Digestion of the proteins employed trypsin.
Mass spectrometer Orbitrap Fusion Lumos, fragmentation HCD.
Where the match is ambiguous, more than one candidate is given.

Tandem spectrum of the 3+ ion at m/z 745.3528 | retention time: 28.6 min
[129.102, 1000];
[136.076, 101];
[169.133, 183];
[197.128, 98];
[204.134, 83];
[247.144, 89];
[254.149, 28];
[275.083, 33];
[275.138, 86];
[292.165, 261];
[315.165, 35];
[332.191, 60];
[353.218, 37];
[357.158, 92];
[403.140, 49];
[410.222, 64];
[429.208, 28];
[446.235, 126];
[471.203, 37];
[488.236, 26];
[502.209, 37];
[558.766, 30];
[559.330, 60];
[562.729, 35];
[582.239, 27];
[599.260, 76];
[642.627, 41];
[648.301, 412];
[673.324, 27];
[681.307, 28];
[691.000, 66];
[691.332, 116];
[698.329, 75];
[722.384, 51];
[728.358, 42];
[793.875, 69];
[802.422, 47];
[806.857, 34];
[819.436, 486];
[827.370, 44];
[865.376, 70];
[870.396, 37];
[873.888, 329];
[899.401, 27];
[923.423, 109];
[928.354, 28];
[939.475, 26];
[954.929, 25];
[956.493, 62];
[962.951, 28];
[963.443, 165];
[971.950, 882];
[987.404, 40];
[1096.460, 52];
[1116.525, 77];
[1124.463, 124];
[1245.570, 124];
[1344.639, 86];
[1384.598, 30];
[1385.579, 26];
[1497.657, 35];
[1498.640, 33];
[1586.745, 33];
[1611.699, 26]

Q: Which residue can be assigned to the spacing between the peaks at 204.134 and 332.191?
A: The gap amounts to 128.057; the matching residue is glutamine (Q) at residue mass 128.059.

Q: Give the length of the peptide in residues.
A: It contains 18 residues.

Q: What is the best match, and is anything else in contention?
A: YKPVC[Carbamidomethyl]NQVEC[Carbamidomethyl]HPYLNQGK
Match confidence: very high
Competing matches: n/a

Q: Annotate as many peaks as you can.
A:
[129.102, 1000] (y1-H2O);
[136.076, 101] (imm Y);
[169.133, 183] (int. PV-CO);
[197.128, 98] (int. PV);
[204.134, 83] (y2);
[247.144, 89] (?);
[254.149, 28] (?);
[275.083, 33] (int. C[Carbamidomethyl]N);
[275.138, 86] (b2-NH3);
[292.165, 261] (b2);
[315.165, 35] (y3-NH3);
[332.191, 60] (y3);
[353.218, 37] (?);
[357.158, 92] (int. PVC[Carbamidomethyl]);
[403.140, 49] (int. C[Carbamidomethyl]NQ);
[410.222, 64] (y7++);
[429.208, 28] (y4-NH3);
[446.235, 126] (y4);
[471.203, 37] (int. PVC[Carbamidomethyl]N);
[488.236, 26] (?);
[502.209, 37] (int. VC[Carbamidomethyl]NQ);
[558.766, 30] (y9++);
[559.330, 60] (?);
[562.729, 35] (?);
[582.239, 27] (?);
[599.260, 76] (int. PVC[Carbamidomethyl]NQ);
[642.627, 41] (?);
[648.301, 412] (y16+++);
[673.324, 27] (?);
[681.307, 28] (?);
[691.000, 66] (y17+++);
[691.332, 116] (y17+++ 13C);
[698.329, 75] (int. PVC[Carbamidomethyl]NQV);
[722.384, 51] (y6);
[728.358, 42] (?);
[793.875, 69] (y13++);
[802.422, 47] (?);
[806.857, 34] (?);
[819.436, 486] (y7);
[827.370, 44] (?);
[865.376, 70] (y14-NH3++);
[870.396, 37] (?);
[873.888, 329] (y14++);
[899.401, 27] (?);
[923.423, 109] (y15++);
[928.354, 28] (?);
[939.475, 26] (y8-NH3);
[954.929, 25] (?);
[956.493, 62] (y8);
[962.951, 28] (y16-H2O++);
[963.443, 165] (y16-NH3++);
[971.950, 882] (y16++);
[987.404, 40] (?);
[1096.460, 52] (?);
[1116.525, 77] (y9);
[1124.463, 124] (?);
[1245.570, 124] (y10);
[1344.639, 86] (y11);
[1384.598, 30] (?);
[1385.579, 26] (?);
[1497.657, 35] (?);
[1498.640, 33] (?);
[1586.745, 33] (y13);
[1611.699, 26] (?)